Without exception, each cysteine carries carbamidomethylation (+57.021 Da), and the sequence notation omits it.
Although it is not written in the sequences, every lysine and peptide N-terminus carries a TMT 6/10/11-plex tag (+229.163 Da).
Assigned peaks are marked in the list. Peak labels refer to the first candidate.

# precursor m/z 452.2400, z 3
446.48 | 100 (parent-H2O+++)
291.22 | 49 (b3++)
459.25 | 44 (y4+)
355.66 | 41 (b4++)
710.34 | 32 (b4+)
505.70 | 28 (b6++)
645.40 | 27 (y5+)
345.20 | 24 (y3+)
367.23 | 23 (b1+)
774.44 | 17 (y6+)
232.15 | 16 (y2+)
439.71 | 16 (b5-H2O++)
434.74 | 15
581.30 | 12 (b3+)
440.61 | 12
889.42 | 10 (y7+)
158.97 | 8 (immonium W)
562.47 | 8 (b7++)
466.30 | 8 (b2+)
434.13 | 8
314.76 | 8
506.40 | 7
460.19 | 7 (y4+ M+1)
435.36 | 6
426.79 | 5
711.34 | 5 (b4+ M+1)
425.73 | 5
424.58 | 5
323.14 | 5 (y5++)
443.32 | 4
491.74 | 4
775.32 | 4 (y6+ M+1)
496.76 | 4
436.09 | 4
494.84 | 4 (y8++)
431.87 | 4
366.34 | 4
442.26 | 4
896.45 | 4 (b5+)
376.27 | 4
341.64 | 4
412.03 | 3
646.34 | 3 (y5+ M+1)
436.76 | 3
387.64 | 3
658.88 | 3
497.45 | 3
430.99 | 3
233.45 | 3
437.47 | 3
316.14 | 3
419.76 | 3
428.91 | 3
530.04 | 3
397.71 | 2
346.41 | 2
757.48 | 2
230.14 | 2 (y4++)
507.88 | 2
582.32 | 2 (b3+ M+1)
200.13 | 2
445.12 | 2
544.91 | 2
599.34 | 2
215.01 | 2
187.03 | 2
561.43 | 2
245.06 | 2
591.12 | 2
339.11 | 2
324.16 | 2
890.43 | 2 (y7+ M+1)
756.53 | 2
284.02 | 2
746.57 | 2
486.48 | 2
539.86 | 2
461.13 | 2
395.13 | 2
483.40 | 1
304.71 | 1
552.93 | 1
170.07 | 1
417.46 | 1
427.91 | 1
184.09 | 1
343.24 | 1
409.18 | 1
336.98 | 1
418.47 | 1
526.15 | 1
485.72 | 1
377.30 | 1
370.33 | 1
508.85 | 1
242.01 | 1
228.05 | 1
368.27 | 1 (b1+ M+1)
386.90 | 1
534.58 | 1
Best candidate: HVDEWNIGR (confidence 99%)
Modifications: only the fixed ones | Molecular formula: C57[13C]4H92N17[15N]O17 | Monoisotopic mass: 1353.6992 Da | Error: -0.8 ppm | Share of listed intensity explained: 70% | Bonds covered: 7 of 8 | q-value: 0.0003

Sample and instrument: Taxonomy: Homo sapiens. The sample: fraction: 18. Cleaved with trypsin. Acquired on Orbitrap Fusion Lumos with CID. Low-resolution MS/MS; allow 0.5 m/z on fragment masses.